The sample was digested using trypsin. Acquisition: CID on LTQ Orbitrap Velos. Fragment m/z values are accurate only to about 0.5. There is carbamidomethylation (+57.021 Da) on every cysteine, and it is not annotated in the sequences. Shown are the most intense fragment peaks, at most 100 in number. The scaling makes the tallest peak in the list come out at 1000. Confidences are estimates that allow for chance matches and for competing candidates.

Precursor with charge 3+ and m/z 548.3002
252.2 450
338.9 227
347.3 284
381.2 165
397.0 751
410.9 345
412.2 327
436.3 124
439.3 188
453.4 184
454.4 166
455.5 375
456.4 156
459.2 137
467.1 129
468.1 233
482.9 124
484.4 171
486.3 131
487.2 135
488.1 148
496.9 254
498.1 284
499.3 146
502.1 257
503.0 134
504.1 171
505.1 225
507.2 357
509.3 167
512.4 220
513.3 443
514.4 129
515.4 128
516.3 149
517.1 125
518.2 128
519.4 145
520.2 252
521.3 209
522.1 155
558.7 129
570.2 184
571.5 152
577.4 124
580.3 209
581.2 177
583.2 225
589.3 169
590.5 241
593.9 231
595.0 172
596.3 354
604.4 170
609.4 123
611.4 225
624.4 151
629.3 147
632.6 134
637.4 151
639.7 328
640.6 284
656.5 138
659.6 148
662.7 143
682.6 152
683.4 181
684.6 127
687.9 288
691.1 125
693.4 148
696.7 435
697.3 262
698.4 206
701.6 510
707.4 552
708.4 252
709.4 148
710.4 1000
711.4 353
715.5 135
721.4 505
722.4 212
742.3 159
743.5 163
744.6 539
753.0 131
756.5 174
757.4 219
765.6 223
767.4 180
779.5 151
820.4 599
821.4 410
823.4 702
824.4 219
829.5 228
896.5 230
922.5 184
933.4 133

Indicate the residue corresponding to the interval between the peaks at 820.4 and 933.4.
Observed difference: 113.0. Matching residue: leucine or isoleucine (L/I). Residue mass: 113.1.

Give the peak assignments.
| m/z | ion |
|---|---|
| 252.2 | y(2) |
| 436.3 | y(4) |
| 596.3 | y(5) |
| 710.4 | y(6) |
| 823.4 | y(7) |
| 412.2 | y(7)^2 |
| 922.5 | y(8) |
| 701.6 | y(12)^2 |
| 765.6 | y(13)^2 |
| 721.4 | b(6) |
| 820.4 | b(7) |
| 410.9 | b(7)^2 |
| 933.4 | b(8) |
| 639.7 | b(11)^2 |
| 696.7 | b(12)^2 |
| 347.3 | y(3)-H2O |
| 604.4 | b(10)^2 or b(5)-H2O |
| 693.4 | y(6)-NH3 or a(6) |
| 711.4 | y(6) iso1 |
| 722.4 | b(6) iso1 |
| 821.4 | b(7) iso1 |
| 824.4 | y(7) iso1 |

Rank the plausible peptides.
IQDHQVVINCAIPK[+8.0142] (prob. 99%)

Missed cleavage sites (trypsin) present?
Missed cleavages: none.

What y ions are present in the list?
y2, y4, y5, y6, y7, y8, y12 and y13.